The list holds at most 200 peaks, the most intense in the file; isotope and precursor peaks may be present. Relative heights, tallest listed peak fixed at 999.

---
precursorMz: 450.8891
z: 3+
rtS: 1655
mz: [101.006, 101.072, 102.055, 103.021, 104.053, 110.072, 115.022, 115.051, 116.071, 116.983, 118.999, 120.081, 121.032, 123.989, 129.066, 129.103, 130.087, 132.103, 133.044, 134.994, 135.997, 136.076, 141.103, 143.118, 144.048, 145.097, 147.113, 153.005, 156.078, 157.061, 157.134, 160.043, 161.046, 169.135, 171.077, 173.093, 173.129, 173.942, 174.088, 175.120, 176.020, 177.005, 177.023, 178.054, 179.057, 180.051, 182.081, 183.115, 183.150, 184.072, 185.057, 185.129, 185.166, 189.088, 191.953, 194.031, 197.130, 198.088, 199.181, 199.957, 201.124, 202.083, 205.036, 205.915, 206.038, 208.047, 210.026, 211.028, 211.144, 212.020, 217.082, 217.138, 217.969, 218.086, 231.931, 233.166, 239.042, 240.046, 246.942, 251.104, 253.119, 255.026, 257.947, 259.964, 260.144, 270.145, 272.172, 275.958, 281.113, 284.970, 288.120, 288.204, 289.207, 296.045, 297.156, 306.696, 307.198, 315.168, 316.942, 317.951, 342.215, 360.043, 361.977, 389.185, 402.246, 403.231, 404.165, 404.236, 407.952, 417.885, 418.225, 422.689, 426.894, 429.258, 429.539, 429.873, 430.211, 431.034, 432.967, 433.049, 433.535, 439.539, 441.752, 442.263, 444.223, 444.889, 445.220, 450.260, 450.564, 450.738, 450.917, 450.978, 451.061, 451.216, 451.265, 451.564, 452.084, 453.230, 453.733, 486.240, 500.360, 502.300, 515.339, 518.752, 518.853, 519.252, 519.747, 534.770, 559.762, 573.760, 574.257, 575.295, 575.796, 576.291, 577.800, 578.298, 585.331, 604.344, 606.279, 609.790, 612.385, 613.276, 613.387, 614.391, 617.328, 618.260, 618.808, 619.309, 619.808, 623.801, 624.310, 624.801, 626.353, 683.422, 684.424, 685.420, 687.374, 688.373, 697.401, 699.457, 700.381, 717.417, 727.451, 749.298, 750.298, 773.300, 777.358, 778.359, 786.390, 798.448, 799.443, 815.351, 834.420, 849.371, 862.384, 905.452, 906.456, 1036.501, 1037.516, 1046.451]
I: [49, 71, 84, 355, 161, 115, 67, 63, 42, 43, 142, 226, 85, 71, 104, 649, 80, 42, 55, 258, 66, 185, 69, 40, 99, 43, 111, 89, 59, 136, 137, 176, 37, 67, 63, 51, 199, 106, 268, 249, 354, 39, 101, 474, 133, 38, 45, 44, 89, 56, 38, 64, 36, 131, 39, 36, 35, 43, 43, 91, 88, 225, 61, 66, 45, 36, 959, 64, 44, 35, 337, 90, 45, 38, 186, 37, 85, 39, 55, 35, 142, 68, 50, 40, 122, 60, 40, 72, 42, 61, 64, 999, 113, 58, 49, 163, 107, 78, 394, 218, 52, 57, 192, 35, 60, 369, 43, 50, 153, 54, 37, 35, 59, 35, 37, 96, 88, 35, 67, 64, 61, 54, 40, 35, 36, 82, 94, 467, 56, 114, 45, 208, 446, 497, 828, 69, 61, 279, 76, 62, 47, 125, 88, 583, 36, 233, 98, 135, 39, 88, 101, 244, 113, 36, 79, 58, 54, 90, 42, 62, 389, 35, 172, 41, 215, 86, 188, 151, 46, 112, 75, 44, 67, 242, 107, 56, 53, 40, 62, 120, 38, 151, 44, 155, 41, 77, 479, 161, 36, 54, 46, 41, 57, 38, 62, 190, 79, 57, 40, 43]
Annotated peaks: y1 +R 175.120; y2 +I 288.204; y3 +D 403.231; y4 +V 502.300; y5 +D 617.328; y6 +C[+57.0215] 777.358; y6 2+ 389.185; y7 +K 905.452; y7 2+ 453.230; y8 +M 1036.501; y8 2+ 518.752; y9 2+ +I 575.295; y10 2+ +S 618.808; b2 +NS 202.083; b3 +I 315.168; y7-H2O 2+ 444.223; b2-H2O 184.072; b2-NH3 185.057; b3-H2O 297.156; a2 174.088; precursor-H2O 3+ 444.889; imm. M 104.053; imm. C(cam) 133.044; y2 13C 289.207; y3 13C 404.236; precursor-H2O 3+ 13C 445.220; y7 2+ 13C 453.733; y8 2+ 13C 519.252; y9 2+ 13C 575.796; y10 2+ 13C 619.309; y10 2+ 13C2 619.808; y6 13C 778.359; y7 13C 906.456
Leading candidate: NSIMKC[+57.0215]DVDIR
Assignment confidence: firm
Other candidates: nothing close
Modified residues: carbamidomethylation on C6
Molecular formula: C54H95N17O19S2
Calculated monoisotopic mass: 1349.6432 Da
Precursor mass error: +1.7 ppm
Share of listed intensity explained: 25%
Bond coverage: 10 of 10
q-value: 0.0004
Cleavage: one end was not made by the enzyme
Order taken from the database: none

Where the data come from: Derived from Homo sapiens. Recorded for this sample: genotype: wild type. Digestion enzyme: trypsin. For these measurements the instrument was Orbitrap Exploris 480.